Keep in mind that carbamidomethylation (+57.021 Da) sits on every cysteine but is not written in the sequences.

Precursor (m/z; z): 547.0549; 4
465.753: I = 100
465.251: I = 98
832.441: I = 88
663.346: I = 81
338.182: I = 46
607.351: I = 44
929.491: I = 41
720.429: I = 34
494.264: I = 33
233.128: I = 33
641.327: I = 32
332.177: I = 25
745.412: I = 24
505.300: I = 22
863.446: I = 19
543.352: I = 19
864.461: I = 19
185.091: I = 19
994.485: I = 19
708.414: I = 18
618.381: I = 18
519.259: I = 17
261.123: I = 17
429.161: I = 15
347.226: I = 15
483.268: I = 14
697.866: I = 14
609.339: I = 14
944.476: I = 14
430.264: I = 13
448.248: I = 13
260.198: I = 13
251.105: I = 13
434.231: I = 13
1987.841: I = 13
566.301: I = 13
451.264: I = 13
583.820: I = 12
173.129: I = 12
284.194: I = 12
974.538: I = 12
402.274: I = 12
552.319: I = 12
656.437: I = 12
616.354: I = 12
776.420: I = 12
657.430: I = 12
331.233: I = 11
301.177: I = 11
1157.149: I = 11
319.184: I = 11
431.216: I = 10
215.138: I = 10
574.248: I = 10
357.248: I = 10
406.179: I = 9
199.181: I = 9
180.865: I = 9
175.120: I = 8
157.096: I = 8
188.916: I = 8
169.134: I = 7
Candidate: SIHITGVSNKEDLALIM[+15.9949]TVK
Estimated probability: 99%
Runners-up: nothing close
Monoisotopic mass: 2184.1824 Da | Backbone bonds with an ion: 12 of 19 | Protein: Multifunctional protein URA2 (URA2, P07259) | Residues: 1651-1670 | Protein's organism: Saccharomyces cerevisiae | Neutral mass: 2184.190 Da | Stretches of unproven order: S1-H3, S8-E11, T18-K20
Ions assigned: 173.129 is a2, 338.182 is b3, 347.226 is y3, 430.264 is y4-64, 451.264 is b4, 494.264 is y4, 543.352 is y5-64, 552.319 is b5, 566.301 is y10-17(2+), 583.820 is b11(2+), 607.351 is y5, 609.339 is b6, 641.327 is b12(2+), 656.437 is y6-64, 697.866 is b13(2+), 708.414 is b7, 720.429 is y6

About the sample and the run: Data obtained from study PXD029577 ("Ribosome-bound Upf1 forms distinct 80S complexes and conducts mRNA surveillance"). Species: Saccharomyces cerevisiae. The study asks when and how the nonsense-mediated mRNA decay factors Upf1, Upf2 and Upf3 associate with ribosomes in yeast. FLAG-tagged wild-type and mutant Upf proteins were immunopurified with their bound ribosomes, and the input and immunopurified ribosome fractions were analysed by mass spectrometry. Biological triplicates of each strain were measured in technical triplicate. RNase I-digested lysates; anti-FLAG immunopurification of ribosomes; sucrose cushion pelleting; short SDS-PAGE, in-gel trypsin digestion; nanoLC C18 reversed-phase, 60 min gradient; data-dependent HCD MS/MS on Orbitrap Fusion Lumos or Q Exactive. Experimental condition: method: Orbitrap Fusion Lumos, C-terminal FLAG tag dataset. Peptides were produced with trypsin as the protease.